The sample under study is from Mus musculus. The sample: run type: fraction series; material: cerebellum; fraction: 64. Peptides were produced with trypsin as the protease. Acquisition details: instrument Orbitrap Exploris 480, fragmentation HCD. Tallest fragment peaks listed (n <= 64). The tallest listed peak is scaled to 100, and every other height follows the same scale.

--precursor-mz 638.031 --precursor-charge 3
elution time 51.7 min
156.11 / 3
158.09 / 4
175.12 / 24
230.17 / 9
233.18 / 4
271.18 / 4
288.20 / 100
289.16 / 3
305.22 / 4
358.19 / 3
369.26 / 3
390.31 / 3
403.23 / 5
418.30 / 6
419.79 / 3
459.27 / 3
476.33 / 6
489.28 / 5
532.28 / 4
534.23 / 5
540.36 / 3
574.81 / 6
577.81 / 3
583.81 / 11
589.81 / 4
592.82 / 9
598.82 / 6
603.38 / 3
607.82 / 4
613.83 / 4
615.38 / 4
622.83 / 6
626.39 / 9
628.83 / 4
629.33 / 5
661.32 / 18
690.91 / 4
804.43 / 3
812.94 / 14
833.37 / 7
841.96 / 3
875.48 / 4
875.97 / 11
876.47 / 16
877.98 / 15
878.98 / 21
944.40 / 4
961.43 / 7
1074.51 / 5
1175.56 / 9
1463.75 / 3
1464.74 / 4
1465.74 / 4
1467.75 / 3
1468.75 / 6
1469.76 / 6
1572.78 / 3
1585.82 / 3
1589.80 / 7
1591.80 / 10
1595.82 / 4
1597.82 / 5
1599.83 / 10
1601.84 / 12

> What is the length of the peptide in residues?
Number of residues: 11.

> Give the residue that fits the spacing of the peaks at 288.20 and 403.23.
The match is aspartate (D): gap 115.03, residue mass 115.03.

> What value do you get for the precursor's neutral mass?
The m/z less the proton mass (1.00728), all multiplied by 3, is 1911.071 Da.

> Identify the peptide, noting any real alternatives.
(+304.21)-K(+304.21)TIQGDEEDLR
Chance of being right: 99%
Other possibilities: nothing close

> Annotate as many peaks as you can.
158.09 (y1-NH3+) | 175.12 (y1+) | 271.18 (y2-NH3+) | 288.20 (y2+) | 305.22 (cleaved tag) | 369.26 (b1++) | 403.23 (y3+) | 419.79 (b2++) | 476.33 (b3++) | 532.28 (y4+) | 540.36 (b4++) | 626.39 (b6++) | 661.32 (y5+) | 690.91 (b7++) | 804.43 (b9-NH3++) | 812.94 (b9++) | 833.37 (y7+) | 944.40 (y8-NH3+) | 961.43 (y8+) | 1074.51 (y9+) | 1175.56 (y10+)